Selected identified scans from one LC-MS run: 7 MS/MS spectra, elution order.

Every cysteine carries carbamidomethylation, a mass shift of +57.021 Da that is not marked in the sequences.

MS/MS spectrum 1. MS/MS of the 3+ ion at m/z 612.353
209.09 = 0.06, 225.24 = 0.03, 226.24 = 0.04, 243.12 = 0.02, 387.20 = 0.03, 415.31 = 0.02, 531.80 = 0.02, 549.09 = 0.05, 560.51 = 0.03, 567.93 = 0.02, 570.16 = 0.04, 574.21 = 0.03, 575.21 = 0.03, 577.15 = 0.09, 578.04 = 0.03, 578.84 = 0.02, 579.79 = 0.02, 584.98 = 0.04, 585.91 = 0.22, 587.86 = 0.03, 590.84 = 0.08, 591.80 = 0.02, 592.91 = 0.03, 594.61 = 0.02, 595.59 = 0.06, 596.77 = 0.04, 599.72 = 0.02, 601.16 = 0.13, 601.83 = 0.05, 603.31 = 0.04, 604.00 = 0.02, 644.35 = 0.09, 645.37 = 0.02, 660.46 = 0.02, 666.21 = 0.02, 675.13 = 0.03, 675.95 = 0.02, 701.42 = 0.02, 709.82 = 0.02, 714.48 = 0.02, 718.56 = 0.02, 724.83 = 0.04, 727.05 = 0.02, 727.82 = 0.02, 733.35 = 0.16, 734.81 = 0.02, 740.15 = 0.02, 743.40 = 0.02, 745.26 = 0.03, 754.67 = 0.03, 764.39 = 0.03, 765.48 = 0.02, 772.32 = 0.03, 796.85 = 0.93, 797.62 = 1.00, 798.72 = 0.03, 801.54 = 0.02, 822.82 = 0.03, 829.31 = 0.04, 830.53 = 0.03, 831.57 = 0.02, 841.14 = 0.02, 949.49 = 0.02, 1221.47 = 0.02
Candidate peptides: {"NKPFKFMLGKQEVIR": "confident"}
Bond coverage: 6 of 14
Stretches of unproven order: N1-K2, P3-F4, K5-L8, Q11-E12, V13-R15
Interpreted peaks:
209.09 = 0.06 (unknown), 225.24 = 0.03 (unknown), 226.24 = 0.04 (unknown), 243.12 = 0.02 (b2), 387.20 = 0.03 (y3), 415.31 = 0.02 (y7^2+), 531.80 = 0.02 (unknown), 549.09 = 0.05 (unknown), 560.51 = 0.03 (unknown), 567.93 = 0.02 (unknown), 570.16 = 0.04 (unknown), 574.21 = 0.03 (unknown), 575.21 = 0.03 (unknown), 577.15 = 0.09 (unknown), 578.04 = 0.03 (unknown), 578.84 = 0.02 (unknown), 579.79 = 0.02 (unknown), 584.98 = 0.04 (unknown), 585.91 = 0.22 (unknown), 587.86 = 0.03 (unknown), 590.84 = 0.08 (unknown), 591.80 = 0.02 (unknown), 592.91 = 0.03 (unknown), 594.61 = 0.02 (unknown), 595.59 = 0.06 (unknown), 596.77 = 0.04 (unknown), 599.72 = 0.02 (unknown), 601.16 = 0.13 (unknown), 601.83 = 0.05 (unknown), 603.31 = 0.04 (unknown), 604.00 = 0.02 (unknown), 644.35 = 0.09 (y5), 645.37 = 0.02 (y5 M+1), 660.46 = 0.02 (unknown), 666.21 = 0.02 (unknown), 675.13 = 0.03 (y11^2+), 675.95 = 0.02 (unknown), 701.42 = 0.02 (unknown), 709.82 = 0.02 (unknown), 714.48 = 0.02 (unknown), 718.56 = 0.02 (unknown), 724.83 = 0.04 (b12^2+), 727.05 = 0.02 (unknown), 727.82 = 0.02 (unknown), 733.35 = 0.16 (unknown), 734.81 = 0.02 (unknown), 740.15 = 0.02 (unknown), 743.40 = 0.02 (unknown), 745.26 = 0.03 (unknown), 754.67 = 0.03 (unknown), 764.39 = 0.03 (unknown), 765.48 = 0.02 (unknown), 772.32 = 0.03 (y6), 796.85 = 0.93 (y13^2+), 797.62 = 1.00 (unknown), 798.72 = 0.03 (unknown), 801.54 = 0.02 (unknown), 822.82 = 0.03 (unknown), 829.31 = 0.04 (unknown), 830.53 = 0.03 (unknown), 831.57 = 0.02 (unknown), 841.14 = 0.02 (unknown), 949.49 = 0.02 (unknown), 1221.47 = 0.02 (unknown)

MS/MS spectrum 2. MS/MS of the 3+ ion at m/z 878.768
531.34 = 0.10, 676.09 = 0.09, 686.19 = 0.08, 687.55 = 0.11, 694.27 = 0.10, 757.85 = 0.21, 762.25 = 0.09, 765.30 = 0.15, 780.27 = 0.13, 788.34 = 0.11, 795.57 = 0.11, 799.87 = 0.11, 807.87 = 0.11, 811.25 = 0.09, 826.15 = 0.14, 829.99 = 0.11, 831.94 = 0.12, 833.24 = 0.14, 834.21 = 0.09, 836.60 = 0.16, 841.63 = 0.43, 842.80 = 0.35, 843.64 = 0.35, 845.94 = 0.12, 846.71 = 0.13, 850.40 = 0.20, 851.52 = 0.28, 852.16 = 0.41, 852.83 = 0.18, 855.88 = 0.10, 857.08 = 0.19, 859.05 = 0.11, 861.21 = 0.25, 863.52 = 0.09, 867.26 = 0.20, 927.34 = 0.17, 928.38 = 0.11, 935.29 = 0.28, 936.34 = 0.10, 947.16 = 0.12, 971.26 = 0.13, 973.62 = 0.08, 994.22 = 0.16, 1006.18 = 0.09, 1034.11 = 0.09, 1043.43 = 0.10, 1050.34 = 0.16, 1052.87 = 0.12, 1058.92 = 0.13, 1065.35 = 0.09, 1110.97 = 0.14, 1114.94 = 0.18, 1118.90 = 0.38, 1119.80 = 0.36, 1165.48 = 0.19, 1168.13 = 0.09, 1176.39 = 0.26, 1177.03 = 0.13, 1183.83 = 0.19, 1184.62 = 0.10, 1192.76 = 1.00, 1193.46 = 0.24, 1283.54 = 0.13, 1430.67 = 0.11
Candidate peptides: {"IHFHNLQGEKFYNAGLAYCHSK": "confident"}
Bond coverage: 11 of 21
From protein: Retinol dehydrogenase 11 (RDH11, Q8TC12)
Location: 185-206
Stretches of unproven order: I1-H2, H4-L6, Q7-E9, N13-A14, G15-L16, C19-K22
Interpreted peaks:
531.34 = 0.10 (y4), 676.09 = 0.09 (unknown), 686.19 = 0.08 (unknown), 687.55 = 0.11 (unknown), 694.27 = 0.10 (y5), 757.85 = 0.21 (b12^2+), 762.25 = 0.09 (b6), 765.30 = 0.15 (y6), 780.27 = 0.13 (y13^2+), 788.34 = 0.11 (unknown), 795.57 = 0.11 (unknown), 799.87 = 0.11 (unknown), 807.87 = 0.11 (unknown), 811.25 = 0.09 (unknown), 826.15 = 0.14 (unknown), 829.99 = 0.11 (unknown), 831.94 = 0.12 (unknown), 833.24 = 0.14 (unknown), 834.21 = 0.09 (unknown), 836.60 = 0.16 (unknown), 841.63 = 0.43 (unknown), 842.80 = 0.35 (unknown), 843.64 = 0.35 (unknown), 845.94 = 0.12 (unknown), 846.71 = 0.13 (unknown), 850.40 = 0.20 (b14^2+), 851.52 = 0.28 (unknown), 852.16 = 0.41 (unknown), 852.83 = 0.18 (unknown), 855.88 = 0.10 (unknown), 857.08 = 0.19 (unknown), 859.05 = 0.11 (unknown), 861.21 = 0.25 (unknown), 863.52 = 0.09 (unknown), 867.26 = 0.20 (unknown), 927.34 = 0.17 (unknown), 928.38 = 0.11 (unknown), 935.29 = 0.28 (y8), 936.34 = 0.10 (y8 M+1), 947.16 = 0.12 (unknown), 971.26 = 0.13 (b17^2+), 973.62 = 0.08 (unknown), 994.22 = 0.16 (unknown), 1006.18 = 0.09 (unknown), 1034.11 = 0.09 (unknown), 1043.43 = 0.10 (unknown), 1050.34 = 0.16 (unknown), 1052.87 = 0.12 (b18^2+), 1058.92 = 0.13 (unknown), 1065.35 = 0.09 (unknown), 1110.97 = 0.14 (unknown), 1114.94 = 0.18 (unknown), 1118.90 = 0.38 (y19^2+), 1119.80 = 0.36 (unknown), 1165.48 = 0.19 (unknown), 1168.13 = 0.09 (unknown), 1176.39 = 0.26 (unknown), 1177.03 = 0.13 (unknown), 1183.83 = 0.19 (unknown), 1184.62 = 0.10 (unknown), 1192.76 = 1.00 (y20^2+), 1193.46 = 0.24 (unknown), 1283.54 = 0.13 (y11), 1430.67 = 0.11 (y12)

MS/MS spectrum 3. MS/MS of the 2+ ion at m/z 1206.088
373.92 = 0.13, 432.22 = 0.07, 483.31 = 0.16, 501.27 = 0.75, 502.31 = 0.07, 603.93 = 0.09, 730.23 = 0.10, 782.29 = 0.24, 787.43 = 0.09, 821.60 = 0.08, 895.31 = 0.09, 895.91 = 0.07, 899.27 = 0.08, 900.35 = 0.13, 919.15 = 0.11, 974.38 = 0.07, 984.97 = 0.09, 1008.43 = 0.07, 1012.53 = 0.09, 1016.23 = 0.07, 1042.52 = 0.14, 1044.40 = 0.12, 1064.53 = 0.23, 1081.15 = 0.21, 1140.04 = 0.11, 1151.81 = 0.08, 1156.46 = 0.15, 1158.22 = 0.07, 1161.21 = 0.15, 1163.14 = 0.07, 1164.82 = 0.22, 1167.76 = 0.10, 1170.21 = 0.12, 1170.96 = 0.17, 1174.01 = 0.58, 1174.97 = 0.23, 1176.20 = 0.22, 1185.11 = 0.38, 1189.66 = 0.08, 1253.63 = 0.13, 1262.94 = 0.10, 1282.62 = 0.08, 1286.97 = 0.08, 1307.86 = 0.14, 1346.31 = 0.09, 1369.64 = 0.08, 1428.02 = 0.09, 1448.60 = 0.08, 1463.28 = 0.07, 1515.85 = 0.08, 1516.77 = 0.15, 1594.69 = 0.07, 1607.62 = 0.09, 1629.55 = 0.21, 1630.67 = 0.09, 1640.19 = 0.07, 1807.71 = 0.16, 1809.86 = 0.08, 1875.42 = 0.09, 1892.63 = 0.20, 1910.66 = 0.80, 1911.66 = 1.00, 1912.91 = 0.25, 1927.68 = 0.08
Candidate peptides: {"FHFGDSLCTHKGEIPALPPCK": "probable"}
Bond coverage: 9 of 20
From protein: Mitochondrial-processing peptidase subunit beta (PMPCB, O75439)
Location: 258-278
Stretches of unproven order: F1-F3, G4-D5, S6-L7, C8-T9, H10-K11, G12-E13, P15-A16, P18-K21
Interpreted peaks:
373.92 = 0.13 (unknown), 432.22 = 0.07 (b3), 483.31 = 0.16 (unknown), 501.27 = 0.75 (y4), 502.31 = 0.07 (y4 M+1), 603.93 = 0.09 (b5), 730.23 = 0.10 (unknown), 782.29 = 0.24 (y7), 787.43 = 0.09 (unknown), 821.60 = 0.08 (unknown), 895.31 = 0.09 (y8), 895.91 = 0.07 (unknown), 899.27 = 0.08 (b16^2+), 900.35 = 0.13 (unknown), 919.15 = 0.11 (unknown), 974.38 = 0.07 (unknown), 984.97 = 0.09 (unknown), 1008.43 = 0.07 (unknown), 1012.53 = 0.09 (unknown), 1016.23 = 0.07 (unknown), 1042.52 = 0.14 (unknown), 1044.40 = 0.12 (unknown), 1064.53 = 0.23 (unknown), 1081.15 = 0.21 (y10), 1140.04 = 0.11 (unknown), 1151.81 = 0.08 (unknown), 1156.46 = 0.15 (unknown), 1158.22 = 0.07 (unknown), 1161.21 = 0.15 (unknown), 1163.14 = 0.07 (unknown), 1164.82 = 0.22 (unknown), 1167.76 = 0.10 (unknown), 1170.21 = 0.12 (unknown), 1170.96 = 0.17 (unknown), 1174.01 = 0.58 (unknown), 1174.97 = 0.23 (unknown), 1176.20 = 0.22 (unknown), 1185.11 = 0.38 (unknown), 1189.66 = 0.08 (unknown), 1253.63 = 0.13 (unknown), 1262.94 = 0.10 (unknown), 1282.62 = 0.08 (unknown), 1286.97 = 0.08 (unknown), 1307.86 = 0.14 (unknown), 1346.31 = 0.09 (y12), 1369.64 = 0.08 (unknown), 1428.02 = 0.09 (unknown), 1448.60 = 0.08 (unknown), 1463.28 = 0.07 (unknown), 1515.85 = 0.08 (unknown), 1516.77 = 0.15 (unknown), 1594.69 = 0.07 (unknown), 1607.62 = 0.09 (y14), 1629.55 = 0.21 (b14), 1630.67 = 0.09 (b14 M+1), 1640.19 = 0.07 (unknown), 1807.71 = 0.16 (y16), 1809.86 = 0.08 (unknown), 1875.42 = 0.09 (unknown), 1892.63 = 0.20 (b17-H2O), 1910.66 = 0.80 (b17), 1911.66 = 1.00 (b17 M+1), 1912.91 = 0.25 (unknown), 1927.68 = 0.08 (unknown)

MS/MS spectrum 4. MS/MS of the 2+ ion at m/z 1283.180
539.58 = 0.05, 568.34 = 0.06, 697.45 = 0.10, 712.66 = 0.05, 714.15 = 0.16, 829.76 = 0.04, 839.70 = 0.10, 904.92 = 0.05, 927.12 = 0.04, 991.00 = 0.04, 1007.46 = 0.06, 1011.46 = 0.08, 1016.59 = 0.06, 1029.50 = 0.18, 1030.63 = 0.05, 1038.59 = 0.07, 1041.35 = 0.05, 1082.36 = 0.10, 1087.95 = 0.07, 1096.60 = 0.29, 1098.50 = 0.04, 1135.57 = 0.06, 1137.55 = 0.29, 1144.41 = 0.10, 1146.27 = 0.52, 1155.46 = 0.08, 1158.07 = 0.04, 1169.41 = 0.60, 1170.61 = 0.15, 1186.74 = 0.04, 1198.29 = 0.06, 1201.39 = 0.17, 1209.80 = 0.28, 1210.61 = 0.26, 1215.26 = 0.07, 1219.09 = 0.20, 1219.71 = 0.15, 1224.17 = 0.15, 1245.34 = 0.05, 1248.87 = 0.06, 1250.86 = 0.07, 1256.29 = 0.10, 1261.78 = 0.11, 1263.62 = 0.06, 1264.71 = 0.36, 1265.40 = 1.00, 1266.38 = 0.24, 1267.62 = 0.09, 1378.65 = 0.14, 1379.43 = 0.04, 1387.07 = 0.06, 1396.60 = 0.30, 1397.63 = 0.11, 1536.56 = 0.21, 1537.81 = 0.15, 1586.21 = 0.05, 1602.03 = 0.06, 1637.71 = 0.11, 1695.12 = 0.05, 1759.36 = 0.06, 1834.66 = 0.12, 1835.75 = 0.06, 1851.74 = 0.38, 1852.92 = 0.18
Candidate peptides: {"KRGFAFVTFDDHDTVDKIVVQK": "confident"}
Bond coverage: 9 of 21
From protein: Heterogeneous nuclear ribonucleoprotein A3 (HNRNPA3, P51991)
Location: 166-187
Stretches of unproven order: R2-T8, F9-D10, D11-H12, V15-D16, K17-V19, Q21-K22
Interpreted peaks:
539.58 = 0.05 (unknown), 568.34 = 0.06 (y5-H2O), 697.45 = 0.10 (unknown), 712.66 = 0.05 (unknown), 714.15 = 0.16 (unknown), 829.76 = 0.04 (y14^2+), 839.70 = 0.10 (unknown), 904.92 = 0.05 (unknown), 927.12 = 0.04 (unknown), 991.00 = 0.04 (unknown), 1007.46 = 0.06 (unknown), 1011.46 = 0.08 (y9-H2O), 1016.59 = 0.06 (unknown), 1029.50 = 0.18 (y9), 1030.63 = 0.05 (y9 M+1), 1038.59 = 0.07 (unknown), 1041.35 = 0.05 (unknown), 1082.36 = 0.10 (unknown), 1087.95 = 0.07 (unknown), 1096.60 = 0.29 (b19^2+), 1098.50 = 0.04 (unknown), 1135.57 = 0.06 (unknown), 1137.55 = 0.29 (unknown), 1144.41 = 0.10 (y10), 1146.27 = 0.52 (b20^2+), 1155.46 = 0.08 (unknown), 1158.07 = 0.04 (unknown), 1169.41 = 0.60 (b10), 1170.61 = 0.15 (unknown), 1186.74 = 0.04 (unknown), 1198.29 = 0.06 (unknown), 1201.39 = 0.17 (unknown), 1209.80 = 0.28 (unknown), 1210.61 = 0.26 (unknown), 1215.26 = 0.07 (unknown), 1219.09 = 0.20 (y21^2+), 1219.71 = 0.15 (unknown), 1224.17 = 0.15 (unknown), 1245.34 = 0.05 (unknown), 1248.87 = 0.06 (unknown), 1250.86 = 0.07 (unknown), 1256.29 = 0.10 (unknown), 1261.78 = 0.11 (unknown), 1263.62 = 0.06 (y11-H2O), 1264.71 = 0.36 (unknown), 1265.40 = 1.00 (unknown), 1266.38 = 0.24 (unknown), 1267.62 = 0.09 (unknown), 1378.65 = 0.14 (y12-H2O), 1379.43 = 0.04 (unknown), 1387.07 = 0.06 (unknown), 1396.60 = 0.30 (y12), 1397.63 = 0.11 (y12 M+1), 1536.56 = 0.21 (b13), 1537.81 = 0.15 (unknown), 1586.21 = 0.05 (unknown), 1602.03 = 0.06 (unknown), 1637.71 = 0.11 (b14), 1695.12 = 0.05 (unknown), 1759.36 = 0.06 (unknown), 1834.66 = 0.12 (b16-NH3), 1835.75 = 0.06 (b16-NH3 M+1), 1851.74 = 0.38 (b16), 1852.92 = 0.18 (b16 M+1)

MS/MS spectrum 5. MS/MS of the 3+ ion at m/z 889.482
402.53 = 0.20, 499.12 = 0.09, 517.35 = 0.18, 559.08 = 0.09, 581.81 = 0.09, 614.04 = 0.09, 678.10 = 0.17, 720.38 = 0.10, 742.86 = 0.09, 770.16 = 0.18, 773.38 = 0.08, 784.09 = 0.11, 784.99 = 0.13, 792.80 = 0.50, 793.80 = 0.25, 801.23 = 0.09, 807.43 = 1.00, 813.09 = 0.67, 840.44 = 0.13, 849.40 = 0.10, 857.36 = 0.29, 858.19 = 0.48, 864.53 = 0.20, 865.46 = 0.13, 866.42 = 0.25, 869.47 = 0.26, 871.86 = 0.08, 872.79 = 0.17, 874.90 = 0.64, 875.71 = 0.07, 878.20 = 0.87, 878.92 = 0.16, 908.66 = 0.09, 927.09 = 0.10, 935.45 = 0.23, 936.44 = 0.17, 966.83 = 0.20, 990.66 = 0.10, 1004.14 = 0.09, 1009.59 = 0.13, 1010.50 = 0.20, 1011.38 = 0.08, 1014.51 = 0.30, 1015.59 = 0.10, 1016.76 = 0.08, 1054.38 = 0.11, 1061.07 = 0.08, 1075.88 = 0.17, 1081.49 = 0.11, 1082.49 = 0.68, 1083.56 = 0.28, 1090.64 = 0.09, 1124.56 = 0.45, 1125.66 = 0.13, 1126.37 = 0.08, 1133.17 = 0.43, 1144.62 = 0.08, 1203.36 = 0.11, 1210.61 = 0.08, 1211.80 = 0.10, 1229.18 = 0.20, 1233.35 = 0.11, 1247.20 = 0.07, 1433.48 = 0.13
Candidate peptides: {"TQEREQIMVLNNKFASFIDKVR": "probable"}
Bond coverage: 6 of 21
From protein: Keratin, type II cytoskeletal 1b (KRT77, Q7Z794)
Location: 162-183
Stretches of unproven order: T1-Q2, E3-K13, S16-I18, K20-R22
Interpreted peaks:
402.53 = 0.20 (y3), 499.12 = 0.09 (unknown), 517.35 = 0.18 (y4), 559.08 = 0.09 (unknown), 581.81 = 0.09 (unknown), 614.04 = 0.09 (unknown), 678.10 = 0.17 (unknown), 720.38 = 0.10 (unknown), 742.86 = 0.09 (unknown), 770.16 = 0.18 (unknown), 773.38 = 0.08 (unknown), 784.09 = 0.11 (b13-H2O^2+), 784.99 = 0.13 (unknown), 792.80 = 0.50 (b13^2+), 793.80 = 0.25 (unknown), 801.23 = 0.09 (unknown), 807.43 = 1.00 (unknown), 813.09 = 0.67 (y20^3+), 840.44 = 0.13 (unknown), 849.40 = 0.10 (unknown), 857.36 = 0.29 (unknown), 858.19 = 0.48 (unknown), 864.53 = 0.20 (y7), 865.46 = 0.13 (y7 M+1), 866.42 = 0.25 (b14^2+), 869.47 = 0.26 (unknown), 871.86 = 0.08 (unknown), 872.79 = 0.17 (unknown), 874.90 = 0.64 (unknown), 875.71 = 0.07 (unknown), 878.20 = 0.87 (unknown), 878.92 = 0.16 (unknown), 908.66 = 0.09 (unknown), 927.09 = 0.10 (unknown), 935.45 = 0.23 (y8), 936.44 = 0.17 (y8 M+1), 966.83 = 0.20 (unknown), 990.66 = 0.10 (unknown), 1004.14 = 0.09 (unknown), 1009.59 = 0.13 (unknown), 1010.50 = 0.20 (unknown), 1011.38 = 0.08 (unknown), 1014.51 = 0.30 (unknown), 1015.59 = 0.10 (unknown), 1016.76 = 0.08 (unknown), 1054.38 = 0.11 (unknown), 1061.07 = 0.08 (unknown), 1075.88 = 0.17 (b18^2+), 1081.49 = 0.11 (unknown), 1082.49 = 0.68 (y9), 1083.56 = 0.28 (y9 M+1), 1090.64 = 0.09 (unknown), 1124.56 = 0.45 (b19-H2O^2+ or b19-NH3^2+), 1125.66 = 0.13 (unknown), 1126.37 = 0.08 (unknown), 1133.17 = 0.43 (b19^2+), 1144.62 = 0.08 (unknown), 1203.36 = 0.11 (unknown), 1210.61 = 0.08 (unknown), 1211.80 = 0.10 (unknown), 1229.18 = 0.20 (unknown), 1233.35 = 0.11 (unknown), 1247.20 = 0.07 (unknown), 1433.48 = 0.13 (unknown)

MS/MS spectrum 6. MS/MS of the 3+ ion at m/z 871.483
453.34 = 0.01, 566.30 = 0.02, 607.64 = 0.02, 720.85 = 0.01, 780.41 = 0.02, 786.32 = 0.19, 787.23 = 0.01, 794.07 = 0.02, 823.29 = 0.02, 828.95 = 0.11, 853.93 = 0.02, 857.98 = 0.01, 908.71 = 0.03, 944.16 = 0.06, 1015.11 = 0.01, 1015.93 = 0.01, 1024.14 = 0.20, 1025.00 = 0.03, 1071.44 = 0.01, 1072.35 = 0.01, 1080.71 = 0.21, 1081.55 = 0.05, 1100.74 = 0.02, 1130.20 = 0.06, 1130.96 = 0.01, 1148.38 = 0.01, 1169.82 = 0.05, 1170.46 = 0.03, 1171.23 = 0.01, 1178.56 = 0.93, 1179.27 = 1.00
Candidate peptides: {"AGKPVICATQMLESMIKKPRPTR": "probable"}
Bond coverage: 8 of 22
From protein: Pyruvate kinase PKM (PKM, P14618)
Location: 320-342
Stretches of unproven order: A1-G2, T9-E13, S14-R23
Interpreted peaks:
453.34 = 0.01 (unknown), 566.30 = 0.02 (unknown), 607.64 = 0.02 (y10^2+), 720.85 = 0.01 (unknown), 780.41 = 0.02 (unknown), 786.32 = 0.19 (y20^3+), 787.23 = 0.01 (unknown), 794.07 = 0.02 (unknown), 823.29 = 0.02 (unknown), 828.95 = 0.11 (y21^3+), 853.93 = 0.02 (unknown), 857.98 = 0.01 (unknown), 908.71 = 0.03 (y15^2+), 944.16 = 0.06 (y16^2+), 1015.11 = 0.01 (unknown), 1015.93 = 0.01 (unknown), 1024.14 = 0.20 (y17^2+), 1025.00 = 0.03 (unknown), 1071.44 = 0.01 (unknown), 1072.35 = 0.01 (unknown), 1080.71 = 0.21 (y18^2+), 1081.55 = 0.05 (unknown), 1100.74 = 0.02 (unknown), 1130.20 = 0.06 (y19^2+), 1130.96 = 0.01 (unknown), 1148.38 = 0.01 (unknown), 1169.82 = 0.05 (unknown), 1170.46 = 0.03 (unknown), 1171.23 = 0.01 (unknown), 1178.56 = 0.93 (y20^2+), 1179.27 = 1.00 (unknown)

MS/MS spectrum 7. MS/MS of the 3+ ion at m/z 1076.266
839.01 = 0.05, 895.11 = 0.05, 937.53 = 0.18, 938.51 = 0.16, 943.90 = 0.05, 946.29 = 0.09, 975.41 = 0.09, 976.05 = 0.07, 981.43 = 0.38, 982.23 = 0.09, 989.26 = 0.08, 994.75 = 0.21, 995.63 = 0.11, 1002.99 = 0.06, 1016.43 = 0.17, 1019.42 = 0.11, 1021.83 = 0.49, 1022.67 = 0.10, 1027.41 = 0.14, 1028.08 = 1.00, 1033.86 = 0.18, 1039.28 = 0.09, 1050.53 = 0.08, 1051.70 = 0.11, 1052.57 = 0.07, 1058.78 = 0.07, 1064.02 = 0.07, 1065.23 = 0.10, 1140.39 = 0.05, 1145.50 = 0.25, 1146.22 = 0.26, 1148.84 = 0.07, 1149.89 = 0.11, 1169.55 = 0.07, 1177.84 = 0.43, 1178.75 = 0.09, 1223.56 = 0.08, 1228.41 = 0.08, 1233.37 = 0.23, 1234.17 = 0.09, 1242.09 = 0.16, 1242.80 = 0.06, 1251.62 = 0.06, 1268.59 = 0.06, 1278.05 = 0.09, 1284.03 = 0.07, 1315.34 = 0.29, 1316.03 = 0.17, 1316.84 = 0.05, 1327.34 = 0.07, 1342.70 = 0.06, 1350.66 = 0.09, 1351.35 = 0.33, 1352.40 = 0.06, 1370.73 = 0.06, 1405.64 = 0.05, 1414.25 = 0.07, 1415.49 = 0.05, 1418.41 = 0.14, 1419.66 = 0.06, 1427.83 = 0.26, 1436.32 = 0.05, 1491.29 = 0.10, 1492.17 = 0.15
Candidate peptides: {"IGDLQAFQGHGAGNLAGLKGRLDYLSSLKVK": "probable"}
Bond coverage: 10 of 30
From protein: Amino acid transporter heavy chain SLC3A2 (SLC3A2, P08195)
Location: 227-257
Stretches of unproven order: I1-D3, L4-Q5, G9-A16, G17-D23, Y24-S26, L28-K29, V30-K31
Interpreted peaks:
839.01 = 0.05 (y15^2+), 895.11 = 0.05 (unknown), 937.53 = 0.18 (y8), 938.51 = 0.16 (unknown), 943.90 = 0.05 (unknown), 946.29 = 0.09 (unknown), 975.41 = 0.09 (unknown), 976.05 = 0.07 (unknown), 981.43 = 0.38 (y28^3+), 982.23 = 0.09 (unknown), 989.26 = 0.08 (unknown), 994.75 = 0.21 (b29^3+), 995.63 = 0.11 (unknown), 1002.99 = 0.06 (unknown), 1016.43 = 0.17 (unknown), 1019.42 = 0.11 (unknown), 1021.83 = 0.49 (unknown), 1022.67 = 0.10 (unknown), 1027.41 = 0.14 (unknown), 1028.08 = 1.00 (unknown), 1033.86 = 0.18 (unknown), 1039.28 = 0.09 (unknown), 1050.53 = 0.08 (b10-NH3), 1051.70 = 0.11 (unknown), 1052.57 = 0.07 (unknown), 1058.78 = 0.07 (unknown), 1064.02 = 0.07 (unknown), 1065.23 = 0.10 (unknown), 1140.39 = 0.05 (unknown), 1145.50 = 0.25 (b23^2+), 1146.22 = 0.26 (unknown), 1148.84 = 0.07 (unknown), 1149.89 = 0.11 (unknown), 1169.55 = 0.07 (unknown), 1177.84 = 0.43 (y23^2+), 1178.75 = 0.09 (unknown), 1223.56 = 0.08 (unknown), 1228.41 = 0.08 (unknown), 1233.37 = 0.23 (unknown), 1234.17 = 0.09 (unknown), 1242.09 = 0.16 (y24^2+), 1242.80 = 0.06 (unknown), 1251.62 = 0.06 (unknown), 1268.59 = 0.06 (unknown), 1278.05 = 0.09 (unknown), 1284.03 = 0.07 (unknown), 1315.34 = 0.29 (y25^2+), 1316.03 = 0.17 (unknown), 1316.84 = 0.05 (unknown), 1327.34 = 0.07 (b26^2+), 1342.70 = 0.06 (unknown), 1350.66 = 0.09 (y26^2+), 1351.35 = 0.33 (unknown), 1352.40 = 0.06 (unknown), 1370.73 = 0.06 (b27^2+), 1405.64 = 0.05 (unknown), 1414.25 = 0.07 (unknown), 1415.49 = 0.05 (unknown), 1418.41 = 0.14 (b28-H2O^2+), 1419.66 = 0.06 (unknown), 1427.83 = 0.26 (unknown), 1436.32 = 0.05 (unknown), 1491.29 = 0.10 (b29^2+), 1492.17 = 0.15 (unknown)

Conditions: Sample source (organism): Homo sapiens. The sample: material: cultured cells; health: colorectal cancer; mixed cell lines: SW480 (non-metastatic) and SW620 (metastatic). Cleavage enzyme: trypsin. Instrument for these spectra: LTQ Orbitrap Velos. MS2 resolution: low (0.5 m/z tolerance).